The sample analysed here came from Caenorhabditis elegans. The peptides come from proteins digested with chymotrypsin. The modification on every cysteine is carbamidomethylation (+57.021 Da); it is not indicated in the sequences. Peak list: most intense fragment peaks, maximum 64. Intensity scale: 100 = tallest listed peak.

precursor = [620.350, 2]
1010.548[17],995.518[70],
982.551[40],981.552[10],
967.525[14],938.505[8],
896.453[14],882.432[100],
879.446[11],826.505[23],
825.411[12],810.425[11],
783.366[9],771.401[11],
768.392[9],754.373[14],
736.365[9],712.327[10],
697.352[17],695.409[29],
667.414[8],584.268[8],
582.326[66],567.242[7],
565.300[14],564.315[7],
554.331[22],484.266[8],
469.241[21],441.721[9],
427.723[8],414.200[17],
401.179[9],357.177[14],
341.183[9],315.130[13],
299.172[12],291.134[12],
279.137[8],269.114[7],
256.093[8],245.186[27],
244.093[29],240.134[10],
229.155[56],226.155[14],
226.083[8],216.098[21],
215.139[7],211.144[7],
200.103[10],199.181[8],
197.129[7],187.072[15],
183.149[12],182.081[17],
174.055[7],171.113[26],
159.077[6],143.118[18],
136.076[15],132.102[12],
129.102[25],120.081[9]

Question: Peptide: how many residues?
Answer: Peptide length = 11 residues.

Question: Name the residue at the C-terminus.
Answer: Leucine or isoleucine, symbol L/I.

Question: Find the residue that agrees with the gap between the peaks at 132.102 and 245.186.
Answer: The gap equals 113.084 and corresponds to leucine or isoleucine (L/I), which has a residue mass of 113.084.

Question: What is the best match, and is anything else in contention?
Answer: VAQDPKDQLLL
ID confidence: high

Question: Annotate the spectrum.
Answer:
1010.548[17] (n/a),995.518[70] (b(9)+),
982.551[40] (n/a),981.552[10] (n/a),
967.525[14] (a(9)+),938.505[8] (n/a),
896.453[14] (n/a),882.432[100] (b(8)+),
879.446[11] (n/a),826.505[23] (y(7)+),
825.411[12] (n/a),810.425[11] (n/a),
783.366[9] (n/a),771.401[11] (n/a),
768.392[9] (n/a),754.373[14] (b(7)+),
736.365[9] (b(7)-H2O+),712.327[10] (n/a),
697.352[17] (n/a),695.409[29] (int PKDQLL),
667.414[8] (n/a),584.268[8] (n/a),
582.326[66] (int PKDQL),567.242[7] (n/a),
565.300[14] (n/a),564.315[7] (n/a),
554.331[22] (n/a),484.266[8] (n/a),
469.241[21] (int QDPK),441.721[9] (b(8)++),
427.723[8] (n/a),414.200[17] (b(4)+),
401.179[9] (n/a),357.177[14] (int DQL),
341.183[9] (int DPK),315.130[13] (int AQD),
299.172[12] (b(3)+),291.134[12] (n/a),
279.137[8] (n/a),269.114[7] (n/a),
256.093[8] (n/a),245.186[27] (y(2)+),
244.093[29] (n/a),240.134[10] (n/a),
229.155[56] (n/a),226.155[14] (n/a),
226.083[8] (n/a),216.098[21] (n/a),
215.139[7] (n/a),211.144[7] (n/a),
200.103[10] (n/a),199.181[8] (n/a),
197.129[7] (n/a),187.072[15] (n/a),
183.149[12] (n/a),182.081[17] (n/a),
174.055[7] (n/a),171.113[26] (b(2)+),
159.077[6] (n/a),143.118[18] (a(2)+),
136.076[15] (n/a),132.102[12] (y(1)+),
129.102[25] (n/a),120.081[9] (n/a)

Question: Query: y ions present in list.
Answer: y1, y2 and y7.

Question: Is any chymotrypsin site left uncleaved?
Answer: 2; cleavage was missed after L9 and L10.

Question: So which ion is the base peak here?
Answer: The peak at m/z 882.432 belongs to b(8)+, i.e. the first 8 residues (VAQDPKDQ), charge 1+.